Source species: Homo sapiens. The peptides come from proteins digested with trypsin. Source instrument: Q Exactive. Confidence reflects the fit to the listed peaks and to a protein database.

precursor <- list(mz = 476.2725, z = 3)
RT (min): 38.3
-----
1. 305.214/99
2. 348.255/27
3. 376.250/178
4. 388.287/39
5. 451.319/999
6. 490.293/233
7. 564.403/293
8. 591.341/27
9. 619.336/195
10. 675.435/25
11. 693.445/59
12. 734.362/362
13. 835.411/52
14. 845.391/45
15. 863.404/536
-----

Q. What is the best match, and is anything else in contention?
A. (tmtpro)-ANEDELK(tmtpro) (85%); else (tmtpro)-ANEDEIK(tmtpro) (15%)
Mass alone cannot separate the I and L versions.

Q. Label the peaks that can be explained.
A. intact tag at 305.21; a(1) at 348.26; b(1) at 376.25; y(1) at 451.32; b(2) at 490.29; y(2) at 564.40; a(3) at 591.34; b(3) at 619.34; y(3)-H2O at 675.44; y(3) at 693.45; b(4) at 734.36; a(5) at 835.41; b(5)-H2O at 845.39; b(5) at 863.40

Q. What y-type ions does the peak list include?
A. y1, y2 and y3.